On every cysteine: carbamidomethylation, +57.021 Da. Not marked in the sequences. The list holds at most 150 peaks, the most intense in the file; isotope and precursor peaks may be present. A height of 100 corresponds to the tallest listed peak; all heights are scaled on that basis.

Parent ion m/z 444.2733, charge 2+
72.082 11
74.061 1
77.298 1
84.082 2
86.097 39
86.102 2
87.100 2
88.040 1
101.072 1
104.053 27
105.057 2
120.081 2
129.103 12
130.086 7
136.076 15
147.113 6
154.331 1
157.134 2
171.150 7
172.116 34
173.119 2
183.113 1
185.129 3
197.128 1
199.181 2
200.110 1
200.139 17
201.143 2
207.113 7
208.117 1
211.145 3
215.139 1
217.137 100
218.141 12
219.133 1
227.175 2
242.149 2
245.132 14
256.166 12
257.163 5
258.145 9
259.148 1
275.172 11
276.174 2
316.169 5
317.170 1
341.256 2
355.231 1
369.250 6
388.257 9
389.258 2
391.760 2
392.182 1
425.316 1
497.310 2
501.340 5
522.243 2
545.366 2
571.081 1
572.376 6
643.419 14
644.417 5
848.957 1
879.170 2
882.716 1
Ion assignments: 147.113 y1 | 275.172 y2 | 388.257 y3 | 501.340 y4 | 572.376 y5 | 643.419 y6 | 245.132 b2 | 316.169 b3 | 129.103 y1-H2O | 130.086 y1-NH3 | 257.163 y2-H2O | 258.145 y2-NH3 | 217.137 a2 | 157.134 internal LA-CO | 185.129 internal LA | 199.181 internal LL-CO | 227.175 internal LL | 242.149 internal LQ | 256.166 internal LAA | 369.250 internal LAAL | 84.082 Imm-K-NH3 | 86.097 Imm-L/I | 101.072 Imm-Q | 104.053 Imm-M | 87.100 Imm-L/I iso1 | 105.057 Imm-M iso1 | 218.141 a2 iso1 | 259.148 y2-NH3 iso1 | 276.174 y2 iso1 | 317.170 b3 iso1 | 389.258 y3 iso1 | 644.417 y6 iso1
Best hit: MLAALLQK, probability 0.99
Modifications: none
Formula: C40H74N10O10S
Cleavages seen: 6 of 7
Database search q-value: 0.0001
Protein match: Non-peptidase homolog YmxG (ymxG, O25371)
Position in protein: 143-150
Organism: Helicobacter pylori

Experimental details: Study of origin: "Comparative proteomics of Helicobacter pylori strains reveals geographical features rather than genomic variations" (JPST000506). Experimental condition: organism: Helicobacter pylori. Digest: trypsin.